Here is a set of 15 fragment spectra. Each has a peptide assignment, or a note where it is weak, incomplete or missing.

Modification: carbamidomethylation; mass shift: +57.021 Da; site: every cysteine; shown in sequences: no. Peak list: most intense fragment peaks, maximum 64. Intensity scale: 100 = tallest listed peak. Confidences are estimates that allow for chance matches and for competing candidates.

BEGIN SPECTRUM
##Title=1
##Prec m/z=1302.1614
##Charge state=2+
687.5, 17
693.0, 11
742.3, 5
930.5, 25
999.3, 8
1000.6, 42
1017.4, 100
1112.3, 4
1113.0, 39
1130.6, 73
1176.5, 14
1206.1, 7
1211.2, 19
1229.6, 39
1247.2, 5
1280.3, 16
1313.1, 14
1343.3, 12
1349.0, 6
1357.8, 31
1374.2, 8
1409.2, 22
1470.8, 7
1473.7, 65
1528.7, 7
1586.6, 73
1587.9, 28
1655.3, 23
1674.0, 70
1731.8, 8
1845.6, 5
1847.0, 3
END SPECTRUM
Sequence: NAVLAAM[Oxidation]AEM[Oxidation]VLQVLSGDQLEAAAR [0.90]
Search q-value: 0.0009 | Organism: Homo sapiens | Stretches of unproven order: N1-M7, A8-V11, G17-R25
Annotated peaks: y(9) (930.5), y(10) (1017.4), y(11) (1130.6), y(12) (1229.6), y(13) (1357.8), y(14) (1470.8), b(7) (687.5), b(14) (1473.7), b(15) (1586.6), b(16) (1674.0)

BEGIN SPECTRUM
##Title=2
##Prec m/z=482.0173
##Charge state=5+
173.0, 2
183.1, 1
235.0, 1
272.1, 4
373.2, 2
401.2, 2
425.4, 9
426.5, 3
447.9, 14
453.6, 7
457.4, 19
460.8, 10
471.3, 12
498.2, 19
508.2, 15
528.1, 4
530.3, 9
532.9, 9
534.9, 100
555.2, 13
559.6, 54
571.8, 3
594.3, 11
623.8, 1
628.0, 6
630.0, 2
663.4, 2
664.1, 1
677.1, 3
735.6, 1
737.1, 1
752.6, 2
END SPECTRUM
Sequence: CDICQM[Oxidation]PFSVYSTLEKHM[Oxidation]K [0.60]
Annotated peaks: y(4) (559.6), y(6)^2 (401.2), b(5) (677.1), b(8)^2 (534.9), b(10)^2 (628.0)

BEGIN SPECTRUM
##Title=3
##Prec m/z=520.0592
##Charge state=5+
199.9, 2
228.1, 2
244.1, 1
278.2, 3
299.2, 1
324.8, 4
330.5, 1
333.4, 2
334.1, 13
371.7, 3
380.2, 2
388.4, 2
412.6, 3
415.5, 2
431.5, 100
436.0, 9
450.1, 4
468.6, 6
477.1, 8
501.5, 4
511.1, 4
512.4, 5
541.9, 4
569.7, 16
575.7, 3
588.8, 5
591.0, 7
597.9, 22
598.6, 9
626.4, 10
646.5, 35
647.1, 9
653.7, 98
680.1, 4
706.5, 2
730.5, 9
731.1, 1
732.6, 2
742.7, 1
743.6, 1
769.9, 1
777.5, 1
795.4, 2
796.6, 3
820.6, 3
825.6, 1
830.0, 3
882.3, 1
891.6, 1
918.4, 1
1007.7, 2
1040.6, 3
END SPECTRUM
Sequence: NLAPHHASPDPPAPPASASDPHREK [0.90]
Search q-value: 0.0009 | Organism: Homo sapiens | Stretches of unproven order: N1-D10, P12-A13, P15-D20, P21-K25
Annotated peaks: y(5)^2 (334.1), y(11)^2 (597.9), y(12)^2 (646.5), y(12)^3 (431.5), y(14)^2 (730.5), b(10) (1040.6), b(11)^2 (569.7), b(13)^2 (653.7), b(13)^3 (436.0)

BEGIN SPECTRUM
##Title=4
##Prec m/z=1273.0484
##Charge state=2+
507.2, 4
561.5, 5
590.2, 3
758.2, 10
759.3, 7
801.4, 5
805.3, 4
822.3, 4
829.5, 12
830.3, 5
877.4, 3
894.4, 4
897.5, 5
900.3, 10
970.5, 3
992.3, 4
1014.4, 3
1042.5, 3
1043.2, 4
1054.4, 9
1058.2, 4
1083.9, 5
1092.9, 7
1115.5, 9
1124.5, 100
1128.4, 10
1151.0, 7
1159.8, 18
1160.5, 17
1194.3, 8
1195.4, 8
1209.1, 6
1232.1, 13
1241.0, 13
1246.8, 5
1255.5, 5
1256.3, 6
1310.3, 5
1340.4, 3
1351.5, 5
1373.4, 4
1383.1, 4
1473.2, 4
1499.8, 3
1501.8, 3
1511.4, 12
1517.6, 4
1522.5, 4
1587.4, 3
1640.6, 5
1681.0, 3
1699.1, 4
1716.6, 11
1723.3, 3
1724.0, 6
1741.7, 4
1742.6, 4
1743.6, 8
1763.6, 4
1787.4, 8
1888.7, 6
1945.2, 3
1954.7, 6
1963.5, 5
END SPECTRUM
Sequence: LLAPDM[Oxidation]FTESDDM[Oxidation]FAAYFDSAR [0.90]
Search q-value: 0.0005 | Organism: Homo sapiens | Stretches of unproven order: P4-M6, S10-D12, M13-F14, Y17-R22
Annotated peaks: y(6) (758.2), y(7) (829.5), y(8) (900.3), y(10) (1194.3), y(13) (1511.4), y(14) (1640.6), y(15) (1741.7), y(16) (1888.7), y(19)^2 (1124.5), y(20)^2 (1159.8), b(12) (1351.5), b(15) (1716.6), b(16) (1787.4), y(19)-H2O^2 (1115.5), a(8) (877.4), y(6)+i (759.3), y(7)+i (830.3), y(15)+i (1742.6)

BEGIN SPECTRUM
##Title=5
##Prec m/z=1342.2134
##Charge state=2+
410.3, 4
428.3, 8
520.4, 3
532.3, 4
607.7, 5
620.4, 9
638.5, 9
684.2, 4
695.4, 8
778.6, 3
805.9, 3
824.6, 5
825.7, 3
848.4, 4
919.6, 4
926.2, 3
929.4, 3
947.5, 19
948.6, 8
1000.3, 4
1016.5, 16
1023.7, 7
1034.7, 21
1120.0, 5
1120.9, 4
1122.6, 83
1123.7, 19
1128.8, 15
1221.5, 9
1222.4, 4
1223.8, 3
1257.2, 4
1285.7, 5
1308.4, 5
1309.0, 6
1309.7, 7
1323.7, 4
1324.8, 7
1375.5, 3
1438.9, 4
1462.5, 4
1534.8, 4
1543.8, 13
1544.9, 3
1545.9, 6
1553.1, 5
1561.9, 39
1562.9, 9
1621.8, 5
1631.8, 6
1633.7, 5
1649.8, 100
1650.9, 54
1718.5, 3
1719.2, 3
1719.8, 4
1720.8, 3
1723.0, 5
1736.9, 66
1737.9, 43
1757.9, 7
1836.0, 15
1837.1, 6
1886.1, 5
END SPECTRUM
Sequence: GGGAGQPLPLVSPPFSVPVQNGAQPPSK [0.90]
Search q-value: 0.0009 | Organism: Homo sapiens | Stretches of unproven order: G1-Q6, P7-L8, P9-L10, P13-V17, P18-V19, G22-Q24, P25-K28
Annotated peaks: y(4) (428.3), y(7) (684.2), y(11) (1122.6), y(16) (1649.8), y(17) (1736.9), y(18) (1836.0), y(20)^2 (1023.7), y(22)^2 (1128.8), b(8) (638.5), b(10) (848.4), b(11) (947.5), b(12) (1034.7), b(17) (1561.9), b(19) (1757.9), b(20) (1886.1), y(15)-H2O (1534.8), y(16)-H2O (1631.8), y(17)-NH3 (1719.8), b(8)-H2O (620.4), b(11)-H2O (929.4), b(12)-H2O (1016.5), b(17)-H2O (1543.8), a(11) (919.6), y(24)^2 or y(12) (1221.5), b(11)+i (948.6), y(11)+i (1123.7), b(17)+i (1562.9), y(16)+i (1650.9), y(17)-NH3+i (1720.8), y(17)+i (1737.9), y(18)+i (1837.1)

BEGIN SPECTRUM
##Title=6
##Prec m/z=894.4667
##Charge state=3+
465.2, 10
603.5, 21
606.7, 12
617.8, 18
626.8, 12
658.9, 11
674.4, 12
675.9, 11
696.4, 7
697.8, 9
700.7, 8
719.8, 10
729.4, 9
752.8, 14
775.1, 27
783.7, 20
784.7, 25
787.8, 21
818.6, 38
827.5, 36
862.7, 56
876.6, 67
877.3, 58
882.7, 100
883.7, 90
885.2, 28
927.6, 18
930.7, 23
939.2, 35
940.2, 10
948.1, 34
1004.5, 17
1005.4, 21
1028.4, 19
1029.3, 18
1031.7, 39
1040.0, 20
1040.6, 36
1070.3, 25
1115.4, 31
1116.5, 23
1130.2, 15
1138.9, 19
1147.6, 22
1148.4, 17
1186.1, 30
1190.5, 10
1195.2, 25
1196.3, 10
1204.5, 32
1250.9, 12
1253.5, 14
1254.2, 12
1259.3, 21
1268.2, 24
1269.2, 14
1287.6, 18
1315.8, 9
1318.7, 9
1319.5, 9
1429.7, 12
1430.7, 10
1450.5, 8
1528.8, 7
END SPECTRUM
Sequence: EAETLREQLSSANHSLQLASQIQK [0.99]
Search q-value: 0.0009 | Organism: Homo sapiens | Stretches of unproven order: E1-Q8, A12-N13, L16-Q17, S20-Q21
Annotated peaks: y(9) (1028.4), y(10) (1115.4), y(13)^2 (719.8), y(16)^2 (862.7), b(9) (1070.3), b(13) (1429.7), b(14)^2 (783.7), b(15)^2 (827.5), b(17)^2 (948.1), b(18)^2 (1004.5), b(19)^2 (1040.0), b(21)^2 (1147.6), b(22)^2 (1204.5), b(23)^2 (1268.2), y(10)+i (1116.5), b(13)+i (1430.7)

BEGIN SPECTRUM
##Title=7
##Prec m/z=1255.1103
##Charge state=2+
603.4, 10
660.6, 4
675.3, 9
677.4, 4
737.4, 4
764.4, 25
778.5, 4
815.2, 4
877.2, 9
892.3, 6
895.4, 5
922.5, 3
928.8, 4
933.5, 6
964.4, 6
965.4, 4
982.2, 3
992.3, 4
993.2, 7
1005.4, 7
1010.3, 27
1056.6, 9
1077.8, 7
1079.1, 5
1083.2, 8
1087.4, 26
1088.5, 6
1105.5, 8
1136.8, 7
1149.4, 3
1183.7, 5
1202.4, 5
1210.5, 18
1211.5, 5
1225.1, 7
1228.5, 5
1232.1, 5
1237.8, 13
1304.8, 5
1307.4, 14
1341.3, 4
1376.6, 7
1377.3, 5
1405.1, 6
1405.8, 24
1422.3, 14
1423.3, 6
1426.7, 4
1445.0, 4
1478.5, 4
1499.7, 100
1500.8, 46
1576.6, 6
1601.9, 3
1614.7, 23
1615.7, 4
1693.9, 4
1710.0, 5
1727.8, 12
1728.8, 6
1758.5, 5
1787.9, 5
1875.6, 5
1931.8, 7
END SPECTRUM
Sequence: TNM[Oxidation]NTGFLDPSLDPLLSSSSAPTK [0.90]
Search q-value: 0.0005 | Organism: Homo sapiens | Stretches of unproven order: T1-T5, G6-F7, P10-L12, P14-L16, S17-K24
Annotated peaks: y(8) (764.4), y(11) (1087.4), y(12) (1202.4), y(15) (1499.7), y(16) (1614.7), y(17) (1727.8), y(19) (1931.8), b(8) (895.4), b(9) (1010.3), b(12) (1307.4), b(13) (1422.3), b(9)-H2O (992.3), b(9)-NH3 (993.2), a(9) (982.2), b(8)-H2O or y(9) (877.2), y(11)+i (1088.5), b(13)+i (1423.3), y(15)+i (1500.8)

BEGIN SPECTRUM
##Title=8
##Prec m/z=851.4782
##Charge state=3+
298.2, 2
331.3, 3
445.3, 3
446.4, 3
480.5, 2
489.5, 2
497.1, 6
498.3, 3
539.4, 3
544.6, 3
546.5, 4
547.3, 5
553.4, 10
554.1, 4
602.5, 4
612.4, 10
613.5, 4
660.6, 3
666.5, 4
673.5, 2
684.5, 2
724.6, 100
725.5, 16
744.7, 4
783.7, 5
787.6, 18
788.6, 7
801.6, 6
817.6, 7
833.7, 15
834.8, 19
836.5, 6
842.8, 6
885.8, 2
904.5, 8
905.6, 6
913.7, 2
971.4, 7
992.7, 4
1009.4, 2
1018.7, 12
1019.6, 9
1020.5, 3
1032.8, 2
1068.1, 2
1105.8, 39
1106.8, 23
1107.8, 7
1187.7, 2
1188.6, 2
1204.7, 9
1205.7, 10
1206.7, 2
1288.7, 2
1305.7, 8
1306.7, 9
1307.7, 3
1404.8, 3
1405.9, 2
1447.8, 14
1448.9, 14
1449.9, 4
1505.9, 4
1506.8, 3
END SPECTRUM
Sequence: SRQPSPLLLLPPPAGLTSDPGPSVR [0.60]
Annotated peaks: y(6) (612.4), y(15) (1447.8), y(15)^2 (724.6), b(9) (992.7), b(10) (1105.8), b(10)^2 (553.4), b(19)^2 (971.4), b(5)-NH3 (539.4), y(6)+i (613.5), b(10)+i (1106.8), y(15)+i (1448.9)

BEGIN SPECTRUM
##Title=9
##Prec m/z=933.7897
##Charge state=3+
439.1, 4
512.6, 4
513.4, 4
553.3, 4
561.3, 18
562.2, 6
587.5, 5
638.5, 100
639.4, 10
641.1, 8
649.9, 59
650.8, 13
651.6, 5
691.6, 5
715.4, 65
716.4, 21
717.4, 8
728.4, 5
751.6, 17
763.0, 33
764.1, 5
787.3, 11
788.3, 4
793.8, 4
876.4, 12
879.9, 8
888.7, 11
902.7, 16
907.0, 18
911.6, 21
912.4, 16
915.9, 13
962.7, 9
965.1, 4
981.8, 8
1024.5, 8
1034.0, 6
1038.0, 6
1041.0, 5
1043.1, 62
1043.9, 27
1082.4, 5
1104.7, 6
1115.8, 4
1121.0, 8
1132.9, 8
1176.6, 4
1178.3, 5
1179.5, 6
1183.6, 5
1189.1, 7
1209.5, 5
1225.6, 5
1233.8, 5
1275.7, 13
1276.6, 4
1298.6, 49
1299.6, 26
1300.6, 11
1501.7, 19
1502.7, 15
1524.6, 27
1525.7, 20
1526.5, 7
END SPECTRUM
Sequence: SSFTHCRPPLDPEPPGPPDPPVAFGK [0.90]
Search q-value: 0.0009 | Organism: Homo sapiens | Stretches of unproven order: S1-T4, H5-R7, P8-L10, P12-E13, P14-G16, P17-D19, P20-K26
Annotated peaks: y(7) (715.4), y(10) (1024.5), y(13) (1275.7), y(13)^2 (638.5), y(15) (1501.7), y(15)^2 (751.6), y(19)^2 (962.7), y(22)^2 (1189.1), b(7) (876.4), b(10) (1183.6), b(11)^2 (649.9), b(13) (1524.6), b(13)^2 (763.0), b(16)^2 (888.7), b(19)^2 (1043.1), b(19)-H2O^2 (1034.0), b(20)-H2O^2 (1082.4), b(11) or b(24)^2 (1298.6), y(7)+i (716.4), y(13)+i (1276.6), y(15)+i (1502.7), b(13)+i (1525.7)

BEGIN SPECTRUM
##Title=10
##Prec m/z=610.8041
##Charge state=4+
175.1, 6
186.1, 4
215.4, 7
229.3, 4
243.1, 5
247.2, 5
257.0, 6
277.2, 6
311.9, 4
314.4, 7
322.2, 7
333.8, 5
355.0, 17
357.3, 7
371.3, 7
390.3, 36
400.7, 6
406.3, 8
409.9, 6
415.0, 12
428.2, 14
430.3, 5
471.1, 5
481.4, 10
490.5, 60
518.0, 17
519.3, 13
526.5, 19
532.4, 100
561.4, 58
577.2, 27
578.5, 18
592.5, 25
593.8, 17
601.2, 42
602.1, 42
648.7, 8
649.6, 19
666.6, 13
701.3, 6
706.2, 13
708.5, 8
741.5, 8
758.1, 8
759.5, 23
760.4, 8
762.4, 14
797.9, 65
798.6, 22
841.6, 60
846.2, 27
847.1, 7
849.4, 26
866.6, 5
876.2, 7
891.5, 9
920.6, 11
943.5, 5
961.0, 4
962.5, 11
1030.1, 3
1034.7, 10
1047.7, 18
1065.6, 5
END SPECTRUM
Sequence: SKEDVTVSPSQEINAPPDENKR [0.90]
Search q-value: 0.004 | Organism: Homo sapiens | Stretches of unproven order: S1-V7, Q11-N14, A15-K21
Annotated peaks: y(1) (175.1), y(12)^2 (706.2), y(12)^3 (471.1), y(14)^2 (797.9), y(14)^3 (532.4), y(15)^2 (841.6), y(15)^3 (561.4), b(7) (759.5), b(8) (846.2), b(9) (943.5), b(14)^2 (758.1), y(7)^2 or y(11)^3 (428.2), b(7)+i (760.4), b(8)+i (847.1)

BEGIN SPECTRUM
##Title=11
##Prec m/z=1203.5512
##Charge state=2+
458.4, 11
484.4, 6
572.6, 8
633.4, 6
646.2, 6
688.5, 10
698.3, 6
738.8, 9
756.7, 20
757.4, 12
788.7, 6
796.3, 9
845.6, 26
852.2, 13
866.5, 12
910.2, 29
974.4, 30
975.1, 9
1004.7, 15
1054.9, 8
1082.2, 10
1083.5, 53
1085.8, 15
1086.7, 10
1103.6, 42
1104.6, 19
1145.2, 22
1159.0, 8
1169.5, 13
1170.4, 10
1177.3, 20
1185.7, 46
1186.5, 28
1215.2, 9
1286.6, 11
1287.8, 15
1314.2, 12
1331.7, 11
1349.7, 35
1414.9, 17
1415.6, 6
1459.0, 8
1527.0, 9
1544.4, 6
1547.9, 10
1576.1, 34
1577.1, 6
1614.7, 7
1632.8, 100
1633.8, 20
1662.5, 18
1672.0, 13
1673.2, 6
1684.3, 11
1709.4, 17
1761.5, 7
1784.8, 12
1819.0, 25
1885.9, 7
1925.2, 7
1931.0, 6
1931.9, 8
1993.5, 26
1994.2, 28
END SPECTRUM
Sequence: QLGDSSGEGPEFVEEEEEVALR [0.90]
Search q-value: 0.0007 | Organism: Homo sapiens | Stretches of unproven order: Q1-G3, D4-S6, G7-E8, P10-E11, F12-V13, V19-R22
Annotated peaks: y(4) (458.4), y(7) (845.6), y(8) (974.4), y(9) (1103.6), y(11) (1349.7), y(13) (1576.1), y(13)^2 (788.7), y(14) (1632.8), y(16) (1819.0), y(16)^2 (910.2), y(19)^2 (1054.9), y(6)-H2O (698.3), y(10)-NH3 (1185.7), y(11)-H2O (1331.7), y(14)-H2O (1614.7), b(5)-NH3 (484.4), b(13)-NH3 (1286.6), b(14)-NH3 (1415.6), b(18)-H2O (1931.0), y(9)+i (1104.6), y(13)+i (1577.1), y(14)+i (1633.8)

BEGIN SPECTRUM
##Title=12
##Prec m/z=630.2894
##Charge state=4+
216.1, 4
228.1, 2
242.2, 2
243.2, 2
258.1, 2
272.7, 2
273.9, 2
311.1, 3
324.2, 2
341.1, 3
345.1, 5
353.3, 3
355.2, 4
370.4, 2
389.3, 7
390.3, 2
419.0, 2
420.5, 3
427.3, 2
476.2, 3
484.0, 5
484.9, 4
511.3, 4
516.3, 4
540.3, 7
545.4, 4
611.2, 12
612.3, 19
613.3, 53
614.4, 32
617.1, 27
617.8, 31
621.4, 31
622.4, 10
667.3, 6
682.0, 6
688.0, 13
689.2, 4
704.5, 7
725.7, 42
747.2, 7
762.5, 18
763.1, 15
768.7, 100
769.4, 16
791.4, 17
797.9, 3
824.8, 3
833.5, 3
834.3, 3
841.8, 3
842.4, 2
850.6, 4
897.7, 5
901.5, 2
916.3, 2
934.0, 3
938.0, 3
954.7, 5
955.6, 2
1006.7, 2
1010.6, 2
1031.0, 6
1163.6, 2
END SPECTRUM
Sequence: SQEIDDHQHEM[Oxidation]SVLQNAHQQK [0.99]
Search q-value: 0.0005 | Organism: Homo sapiens | Stretches of unproven order: S1-Q2, D5-L14, Q15-N16, H18-Q20
Annotated peaks: y(4) (540.3), y(5) (611.2), y(17)^2 (1031.0), y(19)^3 (768.7), b(2) (216.1), b(3) (345.1), b(14)^2 (833.5), b(20)^3 (791.4), y(19)-H2O^3 (762.5), y(17)^3 or b(6) (688.0), y(18)^3 or y(6) (725.7)

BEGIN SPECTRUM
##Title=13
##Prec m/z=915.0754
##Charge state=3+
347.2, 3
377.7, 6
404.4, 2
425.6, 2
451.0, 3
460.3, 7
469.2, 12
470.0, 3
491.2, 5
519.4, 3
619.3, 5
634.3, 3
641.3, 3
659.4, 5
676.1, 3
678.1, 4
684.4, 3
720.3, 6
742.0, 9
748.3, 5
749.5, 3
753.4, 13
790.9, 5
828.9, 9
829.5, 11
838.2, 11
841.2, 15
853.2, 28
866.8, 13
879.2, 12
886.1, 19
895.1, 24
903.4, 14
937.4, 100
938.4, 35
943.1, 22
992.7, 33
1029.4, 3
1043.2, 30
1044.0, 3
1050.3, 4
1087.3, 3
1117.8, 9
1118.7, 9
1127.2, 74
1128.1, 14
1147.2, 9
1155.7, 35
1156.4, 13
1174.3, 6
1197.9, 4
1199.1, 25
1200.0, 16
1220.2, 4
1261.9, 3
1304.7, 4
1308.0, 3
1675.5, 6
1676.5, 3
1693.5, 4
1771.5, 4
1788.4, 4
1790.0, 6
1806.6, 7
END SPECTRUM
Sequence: GECSGPATVNNSSDTESIPSPHTEAAK [0.99]
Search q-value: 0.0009 | Organism: Homo sapiens | Stretches of unproven order: G1-E2, P6-A7, T15-S17, P19-S20, P21-H22, T23-K27
Annotated peaks: y(5) (519.4), y(7) (753.4), y(9) (937.4), y(9)^2 (469.2), y(13)^2 (684.4), y(14)^2 (742.0), y(16)^2 (828.9), y(17)^2 (886.1), y(18)^2 (943.1), y(19)^2 (992.7), y(20)^2 (1043.2), y(22)^2 (1127.2), y(23)^2 (1155.7), y(24)^2 (1199.1), y(25)^3 (853.2), b(3) (347.2), b(5) (491.2), b(7) (659.4), b(11) (1087.3), b(12) (1174.3), b(17) (1693.5), b(18) (1806.6), b(7)-H2O (641.3), b(9)-H2O (841.2), b(12)-H2O (1156.4), b(17)-H2O^2 (838.2), b(18)-H2O^2 (895.1), y(9)+i (938.4)

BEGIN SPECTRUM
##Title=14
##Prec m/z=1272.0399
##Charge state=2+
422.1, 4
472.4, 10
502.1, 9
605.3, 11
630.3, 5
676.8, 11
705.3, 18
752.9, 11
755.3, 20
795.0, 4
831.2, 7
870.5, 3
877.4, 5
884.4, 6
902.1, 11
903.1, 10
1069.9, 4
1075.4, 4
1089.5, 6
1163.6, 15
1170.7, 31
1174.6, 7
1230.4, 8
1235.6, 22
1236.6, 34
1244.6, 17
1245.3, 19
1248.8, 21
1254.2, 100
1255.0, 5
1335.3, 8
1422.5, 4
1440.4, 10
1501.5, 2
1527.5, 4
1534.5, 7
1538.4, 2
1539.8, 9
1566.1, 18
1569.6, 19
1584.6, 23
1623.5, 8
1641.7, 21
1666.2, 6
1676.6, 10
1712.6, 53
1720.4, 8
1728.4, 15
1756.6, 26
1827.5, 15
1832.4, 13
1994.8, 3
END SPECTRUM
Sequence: [Acetyl]-SSLGGGSQDAGGSSSSSTNGSGGSGSSGPK [0.90]
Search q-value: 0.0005 | Organism: Homo sapiens | Stretches of unproven order: S1-Q8, S14-N19, G20-K30
Annotated peaks: y(11) (877.4), y(17) (1440.4), y(18) (1527.5), y(19) (1584.6), y(20) (1641.7), y(21) (1712.6), y(22) (1827.5), b(9) (831.2), b(10) (902.1), y(16)-H2O (1335.3), y(17)-H2O (1422.5), y(18)-H2O^2 (755.3), y(20)-H2O (1623.5), y(26)-H2O^2 (1069.9), b(10)-H2O (884.4), b(18)-H2O (1534.5), b(24)-NH3 (1994.8)

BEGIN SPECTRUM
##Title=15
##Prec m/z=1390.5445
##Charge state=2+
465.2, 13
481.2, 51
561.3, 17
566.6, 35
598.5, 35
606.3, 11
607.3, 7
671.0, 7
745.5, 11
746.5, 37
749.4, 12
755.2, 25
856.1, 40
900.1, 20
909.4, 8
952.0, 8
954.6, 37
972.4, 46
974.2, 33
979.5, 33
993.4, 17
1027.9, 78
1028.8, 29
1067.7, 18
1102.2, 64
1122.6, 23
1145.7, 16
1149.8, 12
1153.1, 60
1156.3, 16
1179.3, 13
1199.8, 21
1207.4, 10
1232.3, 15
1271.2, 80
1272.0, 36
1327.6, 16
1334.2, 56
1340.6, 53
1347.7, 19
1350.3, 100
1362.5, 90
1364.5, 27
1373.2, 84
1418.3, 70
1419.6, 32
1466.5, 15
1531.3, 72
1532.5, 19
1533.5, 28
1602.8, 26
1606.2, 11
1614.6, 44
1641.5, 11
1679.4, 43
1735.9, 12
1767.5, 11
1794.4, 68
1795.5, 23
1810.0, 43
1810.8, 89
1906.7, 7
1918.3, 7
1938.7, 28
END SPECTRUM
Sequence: DQDEQEELDFLFDEEM[Oxidation]EQM[Oxidation]DGR [0.90]
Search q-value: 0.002 | Organism: Homo sapiens | Stretches of unproven order: D1-E7, L8-D9, E14-R22
Annotated peaks: y(9) (1156.3), y(10) (1271.2), y(11) (1418.3), y(12) (1531.3), y(15) (1906.7), b(9) (1102.2), b(11) (1362.5), b(7)-H2O (856.1), b(10)-NH3 (1232.3), y(12)+i (1532.5)

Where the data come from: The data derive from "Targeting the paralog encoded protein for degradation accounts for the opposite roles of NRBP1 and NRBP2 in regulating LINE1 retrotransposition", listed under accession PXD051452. The origin of the sample is Homo sapiens. Proteins were subjected to digestion with trypsin. Fragment masses are of low resolution, good to about 0.5 m/z.